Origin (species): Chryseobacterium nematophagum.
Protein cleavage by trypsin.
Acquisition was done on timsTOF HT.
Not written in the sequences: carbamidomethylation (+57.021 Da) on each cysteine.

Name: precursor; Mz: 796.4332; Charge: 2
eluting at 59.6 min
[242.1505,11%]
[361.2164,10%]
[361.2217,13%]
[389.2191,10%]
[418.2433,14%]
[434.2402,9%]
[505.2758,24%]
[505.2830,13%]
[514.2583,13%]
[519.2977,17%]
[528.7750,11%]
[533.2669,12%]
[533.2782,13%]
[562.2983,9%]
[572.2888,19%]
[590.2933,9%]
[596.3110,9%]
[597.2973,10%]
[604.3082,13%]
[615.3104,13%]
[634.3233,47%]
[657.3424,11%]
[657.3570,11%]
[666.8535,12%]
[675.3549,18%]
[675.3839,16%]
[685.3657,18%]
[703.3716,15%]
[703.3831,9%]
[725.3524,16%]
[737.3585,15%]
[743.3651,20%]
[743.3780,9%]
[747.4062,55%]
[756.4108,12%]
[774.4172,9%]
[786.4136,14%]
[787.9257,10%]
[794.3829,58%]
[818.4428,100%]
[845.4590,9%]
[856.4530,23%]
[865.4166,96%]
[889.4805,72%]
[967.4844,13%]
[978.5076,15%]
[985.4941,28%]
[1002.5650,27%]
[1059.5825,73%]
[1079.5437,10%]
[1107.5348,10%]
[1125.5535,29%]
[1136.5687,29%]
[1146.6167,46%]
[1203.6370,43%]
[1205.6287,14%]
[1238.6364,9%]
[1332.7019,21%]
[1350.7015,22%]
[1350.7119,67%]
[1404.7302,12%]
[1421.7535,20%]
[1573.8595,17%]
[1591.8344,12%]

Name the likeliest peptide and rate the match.
GLAFGSGLAAIDCVLK, probability 99%

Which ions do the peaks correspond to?
519.2977 (y4) | 634.3233 (y5) | 747.4062 (y6) | 818.4428 (y7) | 889.4805 (y8) | 1002.5650 (y9) | 1059.5825 (y10) | 1146.6167 (y11) | 1203.6370 (y12) | 1350.7119 (y13) | 1421.7535 (y14) | 242.1505 (b3) | 389.2191 (b4) | 533.2669 (b6) | 590.2933 (b7) | 703.3716 (b8) | 774.4172 (b9) | 845.4590 (b10) | 1332.7019 (y13-H2O) | 666.8535 (y13-H2O++) | 1404.7302 (y14-NH3) | 572.2888 (b7-H2O) | 685.3657 (b8-H2O) | 756.4108 (b9-H2O) | 361.2217 (a4) | 505.2758 (a6) | 562.2983 (a7) | 675.3839 (a8) | 787.9257 (p-NH3++)